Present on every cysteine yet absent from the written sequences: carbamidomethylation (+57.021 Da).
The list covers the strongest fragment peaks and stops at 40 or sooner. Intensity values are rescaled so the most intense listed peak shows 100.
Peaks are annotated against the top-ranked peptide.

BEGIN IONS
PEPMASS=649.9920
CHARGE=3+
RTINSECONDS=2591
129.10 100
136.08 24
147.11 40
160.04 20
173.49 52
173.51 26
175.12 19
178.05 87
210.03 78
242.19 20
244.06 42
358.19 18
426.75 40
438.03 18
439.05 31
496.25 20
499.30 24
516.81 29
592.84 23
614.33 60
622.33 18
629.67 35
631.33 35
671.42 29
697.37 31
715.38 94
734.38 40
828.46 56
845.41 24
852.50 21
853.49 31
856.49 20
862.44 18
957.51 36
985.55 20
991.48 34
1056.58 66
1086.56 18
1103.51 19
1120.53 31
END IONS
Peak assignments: y1 +K at 147.11, y6 at 734.38, y7 +Q at 862.44, y8 +E at 991.48, y8^2 at 496.25, y9 +E at 1120.53, b4 at 499.30, b5 +D at 614.33, b6 +T at 715.38, b6^2 at 358.19, b7 +L at 828.46, b8 +E at 957.51, b9 +E at 1086.56, y7-NH3 at 845.41, y9-NH3 at 1103.51, b6-H2O at 697.37
Ranking: {"RTIQDTLEEQNEDKTK": "confident, 99%"}
Mods: none; Calculated monoisotopic mass: 1946.9545 Da; Error: -0.2 ppm; Bonds covered: 8 of 15; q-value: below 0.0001; From protein: DNA ligase 1 (Lig1, P37913); Measured neutral mass: 1946.954 Da; Residues whose order the peaks leave open: R1-Q4, N11-T15

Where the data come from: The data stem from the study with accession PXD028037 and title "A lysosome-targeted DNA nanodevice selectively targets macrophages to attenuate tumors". Organism of origin: Mus musculus. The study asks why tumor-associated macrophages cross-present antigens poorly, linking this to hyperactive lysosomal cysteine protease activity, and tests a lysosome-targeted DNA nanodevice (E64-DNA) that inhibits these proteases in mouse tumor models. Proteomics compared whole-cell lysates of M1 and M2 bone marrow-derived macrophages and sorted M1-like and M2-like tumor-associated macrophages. Digestion was done with trypsin. Recorded with HCD fragmentation (instrument: Orbitrap Fusion Lumos).